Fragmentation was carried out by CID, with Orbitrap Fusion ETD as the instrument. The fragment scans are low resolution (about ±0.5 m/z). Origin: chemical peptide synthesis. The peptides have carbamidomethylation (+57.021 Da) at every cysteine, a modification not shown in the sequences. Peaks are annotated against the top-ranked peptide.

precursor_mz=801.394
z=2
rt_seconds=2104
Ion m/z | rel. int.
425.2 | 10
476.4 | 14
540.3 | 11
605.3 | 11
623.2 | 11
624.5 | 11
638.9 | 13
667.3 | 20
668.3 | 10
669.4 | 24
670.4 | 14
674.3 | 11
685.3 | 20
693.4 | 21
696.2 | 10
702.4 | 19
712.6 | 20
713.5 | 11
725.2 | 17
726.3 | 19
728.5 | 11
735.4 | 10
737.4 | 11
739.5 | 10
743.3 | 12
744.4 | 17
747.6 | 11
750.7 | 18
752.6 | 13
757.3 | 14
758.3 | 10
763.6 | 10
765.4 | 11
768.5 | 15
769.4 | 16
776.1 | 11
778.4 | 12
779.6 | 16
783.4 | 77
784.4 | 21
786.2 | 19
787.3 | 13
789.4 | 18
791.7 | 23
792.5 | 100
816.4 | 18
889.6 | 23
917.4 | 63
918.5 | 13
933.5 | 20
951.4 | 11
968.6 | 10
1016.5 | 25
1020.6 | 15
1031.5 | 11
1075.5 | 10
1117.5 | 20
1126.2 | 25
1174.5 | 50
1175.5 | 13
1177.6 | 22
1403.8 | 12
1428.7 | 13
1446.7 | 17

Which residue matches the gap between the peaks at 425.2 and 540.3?
Gap: 115.1 | Match: aspartate (D) | Residue mass: 115.0

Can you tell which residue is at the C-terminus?
It is histidine (H).

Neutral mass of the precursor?
The expression (m/z − 1.00728) × 2 evaluates to 1600.773 Da.

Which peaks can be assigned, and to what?
425.2 [y4], 540.3 [y5], 667.3 [b7-H2O], 669.4 [y6], 670.4 [y6 iso1], 685.3 [b7], 702.4 [y13++], 769.4 [b8-NH3], 792.5 [precursor-H2O++], 816.4 [y7], 917.4 [y8], 918.5 [y8 iso1], 933.5 [b9], 1016.5 [y9], 1117.5 [y10], 1174.5 [y11], 1175.5 [y11 iso1], 1177.6 [b11], 1403.8 [y13], 1428.7 [b14-H2O], 1446.7 [b14]

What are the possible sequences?
TPTQGTVTFEDVAVH, 99%